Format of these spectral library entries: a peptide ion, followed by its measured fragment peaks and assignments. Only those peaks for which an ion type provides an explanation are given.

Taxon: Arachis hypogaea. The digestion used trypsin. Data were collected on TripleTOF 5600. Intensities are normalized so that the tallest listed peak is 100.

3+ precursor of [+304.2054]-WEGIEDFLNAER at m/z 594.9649
- 159.093 = 22 immonium W
- 175.120 = 68 y1
- 305.209 = 26 tag ion
- 375.195 = 25 y3
- 463.295 = 41 a1
- 472.223 = 29 y4-NH3
- 489.243 = 96 y4
- 491.283 = 48 b1
- 592.329 = 18 a2
- 602.326 = 51 y5
- 620.339 = 16 b2
- 677.349 = 100 b3
- 749.398 = 77 y6
- 762.438 = 25 a4
- 790.434 = 12 b4
- 864.423 = 29 y7
- 919.474 = 14 b5
- 975.456 = 24 y8-H2O
- 993.470 = 15 y8
- 1034.492 = 12 b6
- 1181.571 = 12 b7
Conf.: very strong